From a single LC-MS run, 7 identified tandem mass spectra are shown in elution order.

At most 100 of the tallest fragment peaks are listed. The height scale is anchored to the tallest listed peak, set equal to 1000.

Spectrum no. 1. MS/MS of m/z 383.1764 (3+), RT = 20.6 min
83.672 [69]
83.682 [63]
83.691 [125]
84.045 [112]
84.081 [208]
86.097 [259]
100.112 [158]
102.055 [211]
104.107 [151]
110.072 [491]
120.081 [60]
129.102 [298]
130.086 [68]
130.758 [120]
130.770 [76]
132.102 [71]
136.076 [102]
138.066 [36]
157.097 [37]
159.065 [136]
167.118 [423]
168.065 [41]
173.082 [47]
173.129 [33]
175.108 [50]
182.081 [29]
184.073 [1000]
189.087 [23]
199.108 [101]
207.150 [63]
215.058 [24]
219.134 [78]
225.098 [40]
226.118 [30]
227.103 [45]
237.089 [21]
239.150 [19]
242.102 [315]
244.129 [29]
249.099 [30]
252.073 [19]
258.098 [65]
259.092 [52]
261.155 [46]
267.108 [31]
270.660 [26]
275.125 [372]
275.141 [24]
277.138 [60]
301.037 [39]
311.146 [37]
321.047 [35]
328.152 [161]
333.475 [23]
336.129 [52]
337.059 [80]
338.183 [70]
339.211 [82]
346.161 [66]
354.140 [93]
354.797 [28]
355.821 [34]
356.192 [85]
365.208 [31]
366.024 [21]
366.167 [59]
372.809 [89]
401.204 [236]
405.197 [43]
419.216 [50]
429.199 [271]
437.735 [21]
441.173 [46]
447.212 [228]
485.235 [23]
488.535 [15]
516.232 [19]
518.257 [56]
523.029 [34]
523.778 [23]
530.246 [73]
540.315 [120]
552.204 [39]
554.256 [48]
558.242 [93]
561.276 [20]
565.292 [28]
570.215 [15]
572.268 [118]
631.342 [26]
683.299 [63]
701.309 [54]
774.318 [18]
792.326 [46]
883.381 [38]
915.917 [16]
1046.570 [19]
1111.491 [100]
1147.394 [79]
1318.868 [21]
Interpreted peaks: 132.102 (y1 +L); 219.134 (y2 +S); 356.192 (y3 +H); 485.235 (y4 +E); 572.268 (y5 +S); 701.309 (y6 +E); 275.125 (b2 +HH); 138.066 (b2(2+)); 346.161 (b3 +A); 447.212 (b4 +T); 792.326 (b7 +ESE); 338.183 (y3-18); 554.256 (y5-18); 683.299 (y6-18); 328.152 (b3-18); 429.199 (b4-18); 558.242 (b5-18); 774.318 (b7-18); 419.216 (a4); 336.129 (int(SEH-18)); 354.140 (int(SEH)); 441.173 (int(SEHS)); 84.045 (imm. E-18); 86.097 (imm. L/I); 102.055 (imm. E); 110.072 (imm. H)
Putative peptide: HHATESEHSL - high

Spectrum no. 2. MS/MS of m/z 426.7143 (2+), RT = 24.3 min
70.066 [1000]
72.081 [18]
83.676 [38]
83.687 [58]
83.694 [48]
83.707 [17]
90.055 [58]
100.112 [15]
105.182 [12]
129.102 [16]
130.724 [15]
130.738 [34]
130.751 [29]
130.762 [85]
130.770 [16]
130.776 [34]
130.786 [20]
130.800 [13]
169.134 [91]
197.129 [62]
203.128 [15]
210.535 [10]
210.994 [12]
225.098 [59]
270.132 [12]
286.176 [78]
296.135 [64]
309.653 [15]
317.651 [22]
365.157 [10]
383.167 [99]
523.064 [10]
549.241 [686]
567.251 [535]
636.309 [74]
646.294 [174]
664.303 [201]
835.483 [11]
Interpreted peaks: 90.055 (y1 +A); 286.176 (y3 +PV); 225.098 (b2 +SH); 296.135 (b3 +A); 383.167 (b4 +S); 567.251 (b6 +PS); 664.303 (b7 +P); 365.157 (b4-18); 549.241 (b6-18); 646.294 (b7-18); 636.309 (a7); 169.134 (int(PV-28)); 197.129 (int(PV)); 70.066 (imm. P); 72.081 (imm. V)
Putative peptide: SHASPSPVA - high

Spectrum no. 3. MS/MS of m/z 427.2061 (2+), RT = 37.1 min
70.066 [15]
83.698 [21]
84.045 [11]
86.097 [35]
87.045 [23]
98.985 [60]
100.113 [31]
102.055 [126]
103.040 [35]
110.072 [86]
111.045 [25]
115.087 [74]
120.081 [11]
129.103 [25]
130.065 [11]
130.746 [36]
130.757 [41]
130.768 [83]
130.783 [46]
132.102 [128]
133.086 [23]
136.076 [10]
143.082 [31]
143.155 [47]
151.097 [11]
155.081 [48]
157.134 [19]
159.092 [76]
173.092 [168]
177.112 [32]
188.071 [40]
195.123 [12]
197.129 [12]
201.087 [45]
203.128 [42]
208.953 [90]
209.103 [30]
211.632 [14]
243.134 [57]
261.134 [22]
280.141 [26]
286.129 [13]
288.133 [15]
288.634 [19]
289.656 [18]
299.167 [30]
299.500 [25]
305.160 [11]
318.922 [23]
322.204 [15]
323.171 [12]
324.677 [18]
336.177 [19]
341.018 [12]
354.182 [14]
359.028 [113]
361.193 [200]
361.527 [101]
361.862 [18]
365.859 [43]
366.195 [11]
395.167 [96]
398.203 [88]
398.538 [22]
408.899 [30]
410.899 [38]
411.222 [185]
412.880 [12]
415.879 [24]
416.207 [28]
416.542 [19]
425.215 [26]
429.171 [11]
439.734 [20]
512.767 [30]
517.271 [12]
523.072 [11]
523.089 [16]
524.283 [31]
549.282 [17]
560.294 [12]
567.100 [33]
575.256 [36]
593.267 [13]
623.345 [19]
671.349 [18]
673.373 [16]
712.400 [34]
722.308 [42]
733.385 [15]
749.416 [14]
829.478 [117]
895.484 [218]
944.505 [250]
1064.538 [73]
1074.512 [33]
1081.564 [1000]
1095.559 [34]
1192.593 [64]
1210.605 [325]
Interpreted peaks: 132.102 (y1 +L); 209.103 (b2 +AH); 280.141 (b3 +A); 395.167 (b4 +D); 593.267 (b6 +PT); 722.308 (b7 +E); 243.134 (y2-18); 575.256 (b6-18); 288.133 (b6-18(2+)); 70.066 (imm. P); 84.045 (imm. E-18); 86.097 (imm. L/I); 102.055 (imm. E); 110.072 (imm. H)
Putative peptide: AHADPTEL - fairly high

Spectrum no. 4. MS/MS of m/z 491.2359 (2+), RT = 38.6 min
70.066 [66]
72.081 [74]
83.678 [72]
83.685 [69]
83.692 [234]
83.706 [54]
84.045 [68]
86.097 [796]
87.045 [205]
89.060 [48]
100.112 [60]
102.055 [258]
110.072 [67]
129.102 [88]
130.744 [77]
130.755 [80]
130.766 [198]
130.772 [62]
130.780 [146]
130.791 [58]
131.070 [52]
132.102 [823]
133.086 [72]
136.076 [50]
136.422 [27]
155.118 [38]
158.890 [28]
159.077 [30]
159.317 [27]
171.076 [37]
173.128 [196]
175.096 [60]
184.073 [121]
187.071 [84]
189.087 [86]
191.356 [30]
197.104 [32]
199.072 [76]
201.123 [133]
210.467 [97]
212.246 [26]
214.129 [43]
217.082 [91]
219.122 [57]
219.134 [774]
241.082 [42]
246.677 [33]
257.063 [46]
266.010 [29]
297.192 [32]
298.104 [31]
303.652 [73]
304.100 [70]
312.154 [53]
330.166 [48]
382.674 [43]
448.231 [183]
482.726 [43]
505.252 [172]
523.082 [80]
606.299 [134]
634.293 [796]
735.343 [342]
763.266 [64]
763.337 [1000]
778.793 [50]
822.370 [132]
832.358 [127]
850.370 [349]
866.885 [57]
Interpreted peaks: 132.102 (y1 +L); 219.134 (y2 +S); 214.129 (b2 +GR); 448.231 (b4 +YA); 505.252 (b5 +G); 634.293 (b6 +E); 763.337 (b7 +E); 850.370 (b8 +S); 201.123 (y2-18); 330.166 (y3-18); 197.104 (b2-17); 832.358 (b8-18); 606.299 (a6); 735.343 (a7); 822.370 (a8); 482.726 (precursor-17(2+)); 159.077 (int(GE-28)); 187.071 (int(GE)); 189.087 (int(ES-28)); 199.072 (int(ES-18)); 217.082 (int(ES)); 84.045 (imm. E-18); 86.097 (imm. L/I); 102.055 (imm. E); 136.076 (imm. Y)
Putative peptide: GRYAGEESL - high

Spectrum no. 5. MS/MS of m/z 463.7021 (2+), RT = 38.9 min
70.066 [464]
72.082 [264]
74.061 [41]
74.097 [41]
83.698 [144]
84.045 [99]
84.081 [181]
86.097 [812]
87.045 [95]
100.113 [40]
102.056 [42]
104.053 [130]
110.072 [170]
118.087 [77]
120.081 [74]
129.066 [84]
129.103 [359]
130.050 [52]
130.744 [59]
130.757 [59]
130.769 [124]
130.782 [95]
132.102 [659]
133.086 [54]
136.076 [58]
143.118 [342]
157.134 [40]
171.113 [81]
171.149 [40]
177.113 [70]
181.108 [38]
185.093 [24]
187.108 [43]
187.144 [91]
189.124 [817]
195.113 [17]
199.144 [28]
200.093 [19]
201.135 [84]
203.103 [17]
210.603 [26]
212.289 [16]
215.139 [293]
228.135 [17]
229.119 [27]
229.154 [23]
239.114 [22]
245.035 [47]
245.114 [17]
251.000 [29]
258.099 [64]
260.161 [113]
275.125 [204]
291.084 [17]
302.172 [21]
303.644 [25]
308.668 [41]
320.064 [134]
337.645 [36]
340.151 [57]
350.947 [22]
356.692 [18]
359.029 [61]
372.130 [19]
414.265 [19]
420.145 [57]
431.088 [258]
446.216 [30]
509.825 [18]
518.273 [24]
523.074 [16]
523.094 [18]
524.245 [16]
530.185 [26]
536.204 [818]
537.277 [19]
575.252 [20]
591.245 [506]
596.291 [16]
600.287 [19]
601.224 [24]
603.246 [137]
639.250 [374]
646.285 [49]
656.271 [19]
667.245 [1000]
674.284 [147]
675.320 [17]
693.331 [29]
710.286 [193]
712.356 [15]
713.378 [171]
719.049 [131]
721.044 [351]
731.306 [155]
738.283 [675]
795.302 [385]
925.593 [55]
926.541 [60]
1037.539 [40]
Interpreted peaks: 132.102 (y1 +L); 189.124 (y2 +G); 260.161 (y3 +A); 275.125 (b2 +HH); 536.204 (b5 +M(+15.99)GG); 667.245 (b6 +M); 738.283 (b7 +A); 795.302 (b8 +G); 171.113 (y2-18); 603.246 (b6-64); 674.284 (b7-64); 731.306 (b8-64); 639.250 (a6); 710.286 (a7); 129.066 (int(AG)); 86.097 (imm. L/I); 104.053 (imm. M); 110.072 (imm. H)
Putative peptide: HHM(+15.99)GGMAGL - fairly high

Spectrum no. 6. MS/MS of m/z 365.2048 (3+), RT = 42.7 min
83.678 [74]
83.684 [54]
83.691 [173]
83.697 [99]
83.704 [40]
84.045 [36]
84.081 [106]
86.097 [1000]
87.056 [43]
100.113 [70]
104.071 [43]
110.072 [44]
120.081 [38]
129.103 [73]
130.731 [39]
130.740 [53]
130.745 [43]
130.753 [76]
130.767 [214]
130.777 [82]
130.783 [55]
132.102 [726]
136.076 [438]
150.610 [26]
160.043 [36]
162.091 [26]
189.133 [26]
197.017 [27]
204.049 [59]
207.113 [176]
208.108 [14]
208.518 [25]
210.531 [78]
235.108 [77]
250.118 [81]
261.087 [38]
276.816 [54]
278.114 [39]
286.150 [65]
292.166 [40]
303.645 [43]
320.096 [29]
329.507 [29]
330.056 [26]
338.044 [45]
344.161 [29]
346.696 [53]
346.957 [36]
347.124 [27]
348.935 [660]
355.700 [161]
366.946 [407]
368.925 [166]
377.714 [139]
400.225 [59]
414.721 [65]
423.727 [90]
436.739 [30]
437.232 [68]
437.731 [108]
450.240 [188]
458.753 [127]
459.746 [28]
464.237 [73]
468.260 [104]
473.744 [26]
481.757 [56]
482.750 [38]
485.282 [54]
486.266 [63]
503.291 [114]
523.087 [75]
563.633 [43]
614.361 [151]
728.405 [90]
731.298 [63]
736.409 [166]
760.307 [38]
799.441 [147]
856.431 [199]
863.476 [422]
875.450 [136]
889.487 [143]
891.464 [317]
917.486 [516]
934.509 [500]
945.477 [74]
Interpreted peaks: 132.102 (y1 +L); 286.150 (b2 +ER); 486.266 (b4 +IS); 614.361 (b5 +K); 728.405 (b6 +N); 891.464 (b7 +Y); 481.757 (b8(2+) +A); 468.260 (b4-18); 355.700 (b6-18(2+)); 437.232 (b7-18(2+)); 945.477 (b8-17); 863.476 (a7); 84.045 (imm. E-18); 84.081 (imm. K-17); 86.097 (imm. L/I); 87.056 (imm. N); 136.076 (imm. Y)
Putative peptide: ERISKNYAL - high

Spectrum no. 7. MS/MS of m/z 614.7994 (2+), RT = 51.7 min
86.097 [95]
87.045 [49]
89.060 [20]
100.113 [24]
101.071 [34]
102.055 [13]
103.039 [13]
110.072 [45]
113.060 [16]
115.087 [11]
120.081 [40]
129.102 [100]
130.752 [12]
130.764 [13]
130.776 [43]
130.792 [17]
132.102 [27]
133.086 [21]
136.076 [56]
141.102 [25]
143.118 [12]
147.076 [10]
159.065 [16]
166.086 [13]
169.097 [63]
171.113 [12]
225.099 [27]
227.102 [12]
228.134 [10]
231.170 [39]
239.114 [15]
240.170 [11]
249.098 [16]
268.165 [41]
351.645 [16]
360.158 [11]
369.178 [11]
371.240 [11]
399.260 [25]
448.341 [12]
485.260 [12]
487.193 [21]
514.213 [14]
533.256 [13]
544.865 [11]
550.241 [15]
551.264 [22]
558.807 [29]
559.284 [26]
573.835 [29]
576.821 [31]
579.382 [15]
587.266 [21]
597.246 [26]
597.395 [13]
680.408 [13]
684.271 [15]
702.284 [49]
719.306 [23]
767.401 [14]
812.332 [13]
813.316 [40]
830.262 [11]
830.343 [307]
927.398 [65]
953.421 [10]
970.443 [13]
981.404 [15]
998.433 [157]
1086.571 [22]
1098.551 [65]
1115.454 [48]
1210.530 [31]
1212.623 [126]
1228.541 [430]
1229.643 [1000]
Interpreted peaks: 132.102 (y1 +L); 231.170 (y2 +V); 399.260 (y4 +PA); 225.099 (b2 +SH); 487.193 (b4 +FD); 702.284 (b6 +SQ); 351.645 (b6(2+)); 830.343 (b7 +Q); 927.398 (b8 +P); 998.433 (b9 +A); 684.271 (b6-18); 812.332 (b7-18); 813.316 (b7-17); 981.404 (b9-17); 970.443 (a9); 268.165 (int(PAV)); 86.097 (imm. L/I); 101.071 (imm. Q); 110.072 (imm. H); 120.081 (imm. F)
Putative peptide: SHFDSQQPAVL - high

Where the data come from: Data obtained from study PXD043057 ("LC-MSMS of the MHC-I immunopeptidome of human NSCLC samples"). This one is from Homo sapiens. Proteogenomic study of the MHC class I immunopeptidome of primary non-small cell lung cancer tumors, using sample-specific RNA-seq databases to identify MHC I-associated peptides and classify them as mutated or unmutated tumor antigens. All runs are tumor samples from individual patients, some injected twice, with no treatment or control groups. Recorded for this sample: material: lung tumor tissue; clinical group: non-small cell lung carcinoma; extract: MHC class I immunoprecipitation (W6/32), eluted peptides. Data were acquired on peptides that had not been treated with a protease. MS/MS acquired on orbitrap.